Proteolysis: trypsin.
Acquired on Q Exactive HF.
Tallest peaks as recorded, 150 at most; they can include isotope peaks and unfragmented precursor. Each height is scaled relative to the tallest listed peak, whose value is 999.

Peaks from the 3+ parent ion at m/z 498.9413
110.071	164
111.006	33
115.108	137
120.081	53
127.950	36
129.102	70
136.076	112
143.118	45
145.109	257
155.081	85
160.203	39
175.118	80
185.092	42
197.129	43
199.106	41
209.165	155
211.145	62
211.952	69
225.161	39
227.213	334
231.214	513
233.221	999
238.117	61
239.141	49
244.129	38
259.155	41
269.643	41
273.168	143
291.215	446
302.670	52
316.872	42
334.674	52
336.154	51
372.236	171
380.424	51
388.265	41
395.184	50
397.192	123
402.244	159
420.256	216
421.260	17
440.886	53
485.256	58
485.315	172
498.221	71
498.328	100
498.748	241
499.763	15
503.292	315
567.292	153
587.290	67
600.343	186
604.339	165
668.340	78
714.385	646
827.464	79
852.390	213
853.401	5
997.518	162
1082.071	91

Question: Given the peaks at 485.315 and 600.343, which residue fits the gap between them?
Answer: The gap amounts to 115.028; the matching residue is aspartate (D) at residue mass 115.027.

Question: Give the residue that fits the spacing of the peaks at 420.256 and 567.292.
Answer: gap=147.036; residue=methionine (M) with oxidation; residue mass=147.035

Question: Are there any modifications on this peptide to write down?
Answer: Yes, modified as follows: an iTRAQ 4-plex tag on the N-terminus, oxidation on M8 and an iTRAQ 4-plex tag on K10.

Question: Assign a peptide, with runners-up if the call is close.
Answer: (+144.10)-QVLDNLTM(+15.99)EK(+144.10), secure, 99%

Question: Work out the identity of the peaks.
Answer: 115.108 reporter; 145.109 whole tag; 273.168 b1; 291.215 y1; 334.674 y4(2+); 372.236 b2; 402.244 y2-18; 420.256 y2; 421.260 y2 isotope; 485.315 b3; 503.292 y3-64; 567.292 y3; 600.343 b4; 604.339 y4-64; 668.340 y4; 714.385 b5; 827.464 b6

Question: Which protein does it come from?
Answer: Keratin, type I cytoskeletal 9 (KRT9, P35527, Homo sapiens), residues 262 to 271.

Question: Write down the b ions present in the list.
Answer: b1, b2, b3, b4, b5 and b6.

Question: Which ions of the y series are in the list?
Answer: y1, y2, y3 and y4.